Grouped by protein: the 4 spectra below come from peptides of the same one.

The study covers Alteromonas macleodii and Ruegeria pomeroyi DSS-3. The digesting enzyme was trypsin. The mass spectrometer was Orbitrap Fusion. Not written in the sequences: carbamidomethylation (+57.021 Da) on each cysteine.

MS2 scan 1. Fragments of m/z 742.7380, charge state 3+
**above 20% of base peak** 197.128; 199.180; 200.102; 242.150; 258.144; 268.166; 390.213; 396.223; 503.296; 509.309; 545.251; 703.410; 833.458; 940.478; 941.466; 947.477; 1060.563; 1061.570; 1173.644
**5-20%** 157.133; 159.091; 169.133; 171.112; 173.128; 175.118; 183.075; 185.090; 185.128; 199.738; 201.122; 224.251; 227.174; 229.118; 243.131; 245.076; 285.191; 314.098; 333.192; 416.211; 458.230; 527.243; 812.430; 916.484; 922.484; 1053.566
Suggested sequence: SGLEASPVAQILIDESLLGWK
Posterior probability: 99%
Peak assignments: y2 = 333.192 | y3 = 390.213 | y4 = 503.296 | y6 = 703.410 | y8 = 947.477 | y9 = 1060.563 | y10 = 1173.644 | b3 = 258.144 | b5 = 458.230 | b6 = 545.251 | b10 = 940.478 | b11 = 1053.566 | y20-NH3++ = 1061.570 | b6-H2O = 527.243 | internal PV-CO = 169.133 | internal GL = 171.112 | internal SL-CO = 173.128 | internal SP = 185.090 | internal PV = 197.128 | internal IL-CO = 199.180 | internal AQ = 200.102 | internal SL = 201.122 | internal IL = 227.174 | internal ID = 229.118 | internal QI = 242.150 | internal LE = 243.131 | internal DE = 245.076 | internal PVA = 268.166 | internal PVAQ = 396.223 | internal PVAQI = 509.309 | immonium W = 159.091

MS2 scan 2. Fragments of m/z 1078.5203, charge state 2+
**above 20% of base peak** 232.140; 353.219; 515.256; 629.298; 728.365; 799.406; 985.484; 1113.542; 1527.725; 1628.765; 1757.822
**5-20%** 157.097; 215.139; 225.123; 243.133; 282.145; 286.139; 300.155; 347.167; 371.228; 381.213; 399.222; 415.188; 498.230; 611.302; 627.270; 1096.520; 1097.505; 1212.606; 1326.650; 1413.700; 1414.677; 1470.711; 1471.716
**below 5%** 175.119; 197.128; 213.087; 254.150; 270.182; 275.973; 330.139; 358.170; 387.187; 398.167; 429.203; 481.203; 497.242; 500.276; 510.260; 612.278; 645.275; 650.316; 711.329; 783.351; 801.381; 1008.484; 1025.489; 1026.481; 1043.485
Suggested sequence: EIGVETGGSNVQWAVNPADGR
Posterior probability: 99%
Peak assignments: y1 = 175.119 | y2 = 232.140 | y3 = 347.167 | y5 = 515.256 | y6 = 629.298 | y7 = 728.365 | y8 = 799.406 | y9 = 985.484 | y10 = 1113.542 | y11 = 1212.606 | y12 = 1326.650 | y13 = 1413.700 | y14 = 1470.711 | y16 = 1628.765 | y17 = 1757.822 | b2 = 243.133 | b3 = 300.155 | b4 = 399.222 | b11 = 1043.485 | b15 = 1527.725 | y3-NH3 = 330.139 | y5-H2O = 497.242 | y5-NH3 = 498.230 | y6-NH3 = 612.278 | y10-NH3 = 1096.520 | b2-H2O = 225.123 | b3-H2O = 282.145 | b4-H2O = 381.213 | b5-H2O = 510.260 | b6-H2O = 611.302 | b11-H2O = 1025.489 | b11-NH3 = 1026.481 | a2 = 215.139 | a4 = 371.228 | internal GV = 157.097 | internal IGV = 270.182 | internal GVE = 286.139 | internal GSNV = 358.170 | internal GVET = 387.187 | internal NPAD = 398.167 | y14 isotope = 1471.716

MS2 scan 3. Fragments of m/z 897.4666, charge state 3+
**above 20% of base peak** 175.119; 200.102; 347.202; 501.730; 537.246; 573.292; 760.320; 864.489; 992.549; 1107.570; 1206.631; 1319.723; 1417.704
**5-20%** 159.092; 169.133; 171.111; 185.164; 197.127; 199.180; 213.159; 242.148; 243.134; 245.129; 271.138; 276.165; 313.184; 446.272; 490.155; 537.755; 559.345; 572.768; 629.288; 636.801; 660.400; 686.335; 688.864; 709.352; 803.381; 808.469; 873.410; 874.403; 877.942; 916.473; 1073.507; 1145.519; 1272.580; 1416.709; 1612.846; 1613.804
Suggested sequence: DADKGAAMLEAAQVLVDQGFTLVATR
Posterior probability: 99%
Peak assignments: y1 = 175.119 | y2 = 276.165 | y3 = 347.202 | y4 = 446.272 | y5 = 559.345 | y6 = 660.400 | y8 = 864.489 | y9 = 992.549 | y10 = 1107.570 | y11 = 1206.631 | y12 = 1319.723 | b7 = 629.288 | b8 = 760.320 | b9 = 873.410 | b10++ = 501.730 | b11++ = 537.246 | b12++ = 572.768 | b13 = 1272.580 | b13++ = 636.801 | b14++ = 686.335 | internal VA = 171.111 | internal VL-CO = 185.164 | internal AQ = 200.102 | internal VL = 213.159 | internal LE = 243.134 | internal ML = 245.129 | internal AAQ = 271.138

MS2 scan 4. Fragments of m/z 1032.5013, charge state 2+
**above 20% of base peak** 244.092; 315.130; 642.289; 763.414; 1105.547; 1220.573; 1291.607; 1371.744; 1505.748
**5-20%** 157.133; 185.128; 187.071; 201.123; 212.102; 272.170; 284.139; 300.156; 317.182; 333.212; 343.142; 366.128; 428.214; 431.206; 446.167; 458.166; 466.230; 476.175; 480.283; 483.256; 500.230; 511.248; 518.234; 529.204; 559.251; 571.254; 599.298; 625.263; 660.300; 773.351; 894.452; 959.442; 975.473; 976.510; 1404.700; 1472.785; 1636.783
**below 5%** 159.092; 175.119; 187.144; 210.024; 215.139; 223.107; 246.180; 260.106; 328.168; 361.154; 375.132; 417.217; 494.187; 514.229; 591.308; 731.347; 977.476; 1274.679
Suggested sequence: IADQMTLADPNMPWFSVK
Posterior probability: 99%
Peak assignments: y2 = 246.180 | y3 = 333.212 | y4 = 480.283 | y6 = 763.414 | y7 = 894.452 | y9 = 1105.547 | y10 = 1220.573 | y11 = 1291.607 | y12 = 1404.700 | y13 = 1505.748 | y14 = 1636.783 | b2 = 185.128 | b3 = 300.156 | b4 = 428.214 | b5 = 559.251 | b6 = 660.300 | b9 = 959.442 | b6-H2O = 642.289 | a2 = 157.133 | internal AD = 187.071 | internal TL-CO = 187.144 | internal PN = 212.102 | internal TL = 215.139 | internal DQ = 244.092 | internal QM = 260.106 | internal PW = 284.139 | internal ADQ = 315.130 | internal PNM = 343.142 | internal QMT = 361.154 | internal DQM = 375.132 | internal MTLA = 417.217 | internal PWF = 431.206 | internal ADQM = 446.167 | internal DPNM = 458.166 | immonium W = 159.092

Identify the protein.
Carbamoyl phosphate synthase large chain (carB, Q5LUX9, Ruegeria pomeroyi).

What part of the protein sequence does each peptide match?
SGLEASPVAQILIDESLLGWK (207-227), EIGVETGGSNVQWAVNPADGR (287-307), IADQMTLADPNMPWFSVK (926-943), DADKGAAMLEAAQVLVDQGFTLVATR (1003-1028).

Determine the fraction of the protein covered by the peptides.
86 of 1122 residues (8%).